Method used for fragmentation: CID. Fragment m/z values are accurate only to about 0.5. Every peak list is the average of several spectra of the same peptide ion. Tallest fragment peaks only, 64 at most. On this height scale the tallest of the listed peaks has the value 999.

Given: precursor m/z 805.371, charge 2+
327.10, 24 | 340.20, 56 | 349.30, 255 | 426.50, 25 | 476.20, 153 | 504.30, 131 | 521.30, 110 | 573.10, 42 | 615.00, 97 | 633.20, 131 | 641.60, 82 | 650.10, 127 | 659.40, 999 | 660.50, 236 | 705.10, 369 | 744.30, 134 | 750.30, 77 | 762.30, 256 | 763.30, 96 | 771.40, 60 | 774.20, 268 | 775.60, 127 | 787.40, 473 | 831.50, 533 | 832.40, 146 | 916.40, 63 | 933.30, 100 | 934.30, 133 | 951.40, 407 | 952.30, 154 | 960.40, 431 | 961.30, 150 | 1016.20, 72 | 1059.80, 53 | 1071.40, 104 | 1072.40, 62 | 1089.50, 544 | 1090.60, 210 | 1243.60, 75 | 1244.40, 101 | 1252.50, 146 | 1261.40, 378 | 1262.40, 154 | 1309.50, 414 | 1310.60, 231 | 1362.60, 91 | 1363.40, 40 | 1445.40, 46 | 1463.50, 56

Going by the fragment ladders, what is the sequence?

The neutral mass of the precursor (m/z 805.371, 2+) is 1608.727 Da.

y-ion ladder, read starting at the C-terminus, from H2O plus a proton (19.018):
y? 349.30: +330.28 = residues left unassigned
y? 659.40: +310.10 = possibly F + Y, or M(+15.99) + Y
y? 774.20: +114.80 = D
y? 831.50: +57.30 = G
y? 960.40: +128.90 = E
y? 1089.50: +129.10 = E
y? 1252.50: +163.00 = Y
y? 1309.50: +57.00 = G
Spacing between the final y ion and MH+: 300.23 = possibly H + Y, or N + W

In the b series, reading runs from the N-terminus and begins at a proton (1.007):
b? 521.30: +520.29 = residues left unassigned
b? 650.10: +128.80 = E
b? 951.40: +301.30 = possibly D + W
b? 1261.40: +310.00 = possibly F + Y, or M(+15.99) + Y
b? 1362.60: +101.20 = T
b? 1463.50: +100.90 = T
From the last b ion to the whole peptide (MH+, less water): 128.22 = K/Q

Together the steps give [gap 300.23]GYEEGD[gap 310.00]TT(K/Q), with each open stretch written as its mass.

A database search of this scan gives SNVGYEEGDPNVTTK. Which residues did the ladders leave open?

300.23 Da is SNV, whose residues add up to 300.143.
310.00 Da is PNV, whose residues add up to 310.164.
Calculated mass 1608.727 Da; observed 1608.727 Da.

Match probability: 0.99
Ions assigned:
ion	m/z
y(6)	659.40
y(10)	1089.50
y(8)	831.50
y(9)	960.40
y(12)	1309.50
b(9)	951.40
b(12)	1261.40
y(13)(2+)	705.10
y(7)	774.20
b(7)-17 or y(14)(2+)	762.30
y(3)	349.30
y(6)+i	660.50
y(12)+i	1310.60
y(10)+i	1090.60
b(9)+i	952.30
b(12)+i	1262.40
y(9)+i	961.30
y(8)+i	832.40
y(11)	1252.50
b(9)-17	934.30
b(5)-17	504.30
b(6)-17	633.20
b(6)	650.10
b(5)	521.30
y(10)-18	1071.40
b(12)-17	1244.40
b(9)-18	933.30
b(13)	1362.60
b(12)-18	1243.60
b(14)	1463.50
b(4)-18	340.20
b(14)-18	1445.40
b(13)+i	1363.40